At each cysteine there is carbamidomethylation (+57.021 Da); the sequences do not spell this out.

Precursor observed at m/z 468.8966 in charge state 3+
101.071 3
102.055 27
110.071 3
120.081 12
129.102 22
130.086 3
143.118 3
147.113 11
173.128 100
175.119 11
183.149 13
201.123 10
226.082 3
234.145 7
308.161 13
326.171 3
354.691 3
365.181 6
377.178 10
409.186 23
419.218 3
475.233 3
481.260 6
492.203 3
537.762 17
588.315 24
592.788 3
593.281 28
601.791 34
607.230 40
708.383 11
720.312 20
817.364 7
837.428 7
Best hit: KMSAGIPLDDSDR (high)
Modifications: none; Calculated mass: 1403.6715 Da; Explained intensity: 29%; Protein match: Gluconokinase (gnuK, Q88HE4); Order not fixed by the main ion series: K1-G5, S11-D12
Fragment matches:
101.071 3 ?
102.055 27 ?
110.071 3 ?
120.081 12 ?
129.102 22 ?
130.086 3 ?
143.118 3 ?
147.113 11 ?
173.128 100 ?
175.119 11 y1
183.149 13 ?
201.123 10 ?
226.082 3 ?
234.145 7 ?
308.161 13 ?
326.171 3 int(PLD)
354.691 3 ?
365.181 6 ?
377.178 10 y3
409.186 23 y7 2+
419.218 3 ?
475.233 3 b5
481.260 6 ?
492.203 3 y4
537.762 17 ?
588.315 24 b6
592.788 3 ?
593.281 28 ?
601.791 34 ?
607.230 40 y5
708.383 11 ?
720.312 20 y6
817.364 7 y7
837.428 7 ?

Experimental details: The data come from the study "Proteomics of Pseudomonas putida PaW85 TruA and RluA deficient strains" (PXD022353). Taxon: Pseudomonas putida KT2440. Sample conditions: strain: PaW85 (KT2440 isogenic); material: whole cells; genotype: wild type; medium: M9 glucose + casamino acids; time: mid-log phase. Digestion protease: trypsin. Instrument | LTQ Orbitrap XL.